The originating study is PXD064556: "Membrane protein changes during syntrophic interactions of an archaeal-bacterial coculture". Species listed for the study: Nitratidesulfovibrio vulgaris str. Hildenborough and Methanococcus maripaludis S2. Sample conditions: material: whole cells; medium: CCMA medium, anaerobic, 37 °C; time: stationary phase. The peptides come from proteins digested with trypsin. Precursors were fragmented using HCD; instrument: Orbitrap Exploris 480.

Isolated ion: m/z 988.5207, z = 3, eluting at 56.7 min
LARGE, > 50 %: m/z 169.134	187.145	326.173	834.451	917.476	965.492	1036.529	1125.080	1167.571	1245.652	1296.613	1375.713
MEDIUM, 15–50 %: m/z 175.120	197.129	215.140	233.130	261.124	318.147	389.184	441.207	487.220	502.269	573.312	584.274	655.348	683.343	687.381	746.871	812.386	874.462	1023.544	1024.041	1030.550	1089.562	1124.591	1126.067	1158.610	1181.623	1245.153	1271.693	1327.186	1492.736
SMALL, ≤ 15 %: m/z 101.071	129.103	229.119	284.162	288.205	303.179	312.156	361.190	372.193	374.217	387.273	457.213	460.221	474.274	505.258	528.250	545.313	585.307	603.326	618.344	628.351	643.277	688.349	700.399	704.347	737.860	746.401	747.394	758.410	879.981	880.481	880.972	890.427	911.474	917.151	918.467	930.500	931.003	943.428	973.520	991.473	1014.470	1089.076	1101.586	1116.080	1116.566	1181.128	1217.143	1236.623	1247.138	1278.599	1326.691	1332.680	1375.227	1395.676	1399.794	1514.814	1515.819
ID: TLPYGAIAMWTMLDKLGAGVQQLMAGAR
Estimated confidence: almost certain, 99%
Could also be: none
Precursor error: +5.8 ppm
Bonds covered: 23 of 27
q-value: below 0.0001
Protein: Glutamate synthase domain-containing protein (DVU_0671, Q72EA7)
Taxon: Nitratidesulfovibrio vulgaris
Observed mass: 2962.540 Da
Order taken from the database: T1-L2, G5-A6, M12-L13, G26-A27
Fragment matches: b20-H2O++ 1036.529 | a2+ 187.145 | y12+ 1158.610 | internal PYGA 389.184 | y19++ isotope 1024.041 | y21++ 1124.591 | internal PYGAI 502.269 | y10+ 1030.550 | internal PYG 318.147 | b2+ 215.140 | y8+ 874.462 | y1+ 175.120 | y24++ 1245.153 | y13+ 1271.693 | b2-H2O+ 197.129 | y19++ 1023.544 | y18++ isotope 931.003 | y20++ 1089.076 | y26++ 1375.227 | y5+ 505.258 | y11+ 1101.586 | y7+ 746.401 | y22++ 1181.128 | y18++ 930.500 | y4+ 374.217 | y14+ 1399.794 | y25++ 1326.691 | y6+ 618.344 | y3+ 303.179 | y14++ 700.399 | y15+ isotope 1515.819 | y15+ 1514.814 | y9+ 973.520 | y17++ isotope 880.481 | b9+ 918.467 | b6-H2O+ 585.307 | y24-NH3++ 1236.623 | y17++ 879.981 | immonium Q 101.071 | b6+ 603.326 | y21-NH3++ 1116.080